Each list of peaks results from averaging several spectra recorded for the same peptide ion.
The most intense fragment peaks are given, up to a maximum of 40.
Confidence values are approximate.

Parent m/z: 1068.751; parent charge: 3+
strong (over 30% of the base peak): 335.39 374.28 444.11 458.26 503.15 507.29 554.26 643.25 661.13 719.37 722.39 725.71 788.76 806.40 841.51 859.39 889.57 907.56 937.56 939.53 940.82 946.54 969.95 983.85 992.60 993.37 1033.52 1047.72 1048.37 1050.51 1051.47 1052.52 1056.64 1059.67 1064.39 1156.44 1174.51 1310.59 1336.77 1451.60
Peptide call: N[+0.9840]ASNDGSEGM[+15.9949]LGAGTGMDAN[+0.9840]GGNGNMSSEEQAR
Chance of being right: 0.40
Lower-ranked matches: NASN[+0.9840]DGSEGM[+15.9949]LGAGTGMDAN[+0.9840]GGNGNMSSEEQAR, 0.30; anything else, 0.30
Fragment annotation, taking the likeliest candidate: y_3 at 374.28, b_5 at 503.15, y_6 at 719.37, y_7 at 806.40, y_8 at 937.56, y_20^2 at 992.60, y_9 at 1051.47, y_22^2 at 1056.64, y_13 at 1336.77, y_14 at 1451.60

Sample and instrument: The sample originates from Escherichia coli. Tandem mass spectra were obtained by HCD. Fragment masses are of low resolution, good to about 0.5 m/z.